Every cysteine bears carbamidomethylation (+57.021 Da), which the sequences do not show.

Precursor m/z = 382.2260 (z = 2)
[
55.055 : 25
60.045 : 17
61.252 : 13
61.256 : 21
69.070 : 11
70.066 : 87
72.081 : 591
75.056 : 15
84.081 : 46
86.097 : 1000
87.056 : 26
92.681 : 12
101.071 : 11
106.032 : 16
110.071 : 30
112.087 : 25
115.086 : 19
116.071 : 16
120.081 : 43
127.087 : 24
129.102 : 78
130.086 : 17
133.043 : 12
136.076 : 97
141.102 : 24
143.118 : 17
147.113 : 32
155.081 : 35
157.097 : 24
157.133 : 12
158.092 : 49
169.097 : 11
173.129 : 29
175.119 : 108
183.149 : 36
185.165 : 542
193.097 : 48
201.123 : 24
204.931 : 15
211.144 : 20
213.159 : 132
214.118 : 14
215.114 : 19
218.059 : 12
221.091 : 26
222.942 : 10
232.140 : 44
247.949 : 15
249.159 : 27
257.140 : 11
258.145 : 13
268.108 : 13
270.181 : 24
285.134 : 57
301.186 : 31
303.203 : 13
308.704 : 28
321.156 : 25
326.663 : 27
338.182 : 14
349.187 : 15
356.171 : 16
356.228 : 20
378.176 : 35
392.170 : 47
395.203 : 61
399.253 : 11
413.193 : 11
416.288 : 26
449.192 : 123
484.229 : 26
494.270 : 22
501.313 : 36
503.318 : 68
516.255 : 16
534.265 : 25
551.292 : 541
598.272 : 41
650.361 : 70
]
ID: LVGVGYR
Confidence in the match: 0.99
Lower-ranked matches: nothing close
Mods: none
Chemical formula: C35H58N10O9
Share of listed intensity explained: 70%
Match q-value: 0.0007
Cleavage: one end was not made by the enzyme
Peaks accounted for: [(72.081, "immonium V"), (86.097, "immonium L/I"), (112.087, "immonium R-NH3"), (129.102, "VG-CO internal"), (136.076, "immonium Y"), (157.097, "VG internal"), (158.092, "y1-NH3+"), (175.119, "y1+"), (185.165, "a2+"), (193.097, "GY-CO internal"), (213.159, "b2+"), (214.118, "GVG internal"), (221.091, "GY internal"), (270.181, "b3+"), (321.156, "y2-NH3+"), (338.182, "y2+"), (378.176, "y3-NH3+"), (395.203, "y3+"), (494.270, "y4+"), (534.265, "y5-NH3+"), (551.292, "y5+"), (650.361, "y6+")]

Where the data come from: Conditions of this sample: method: data-dependent acquisition. Digested with trypsin. Fragmentation technique: HCD.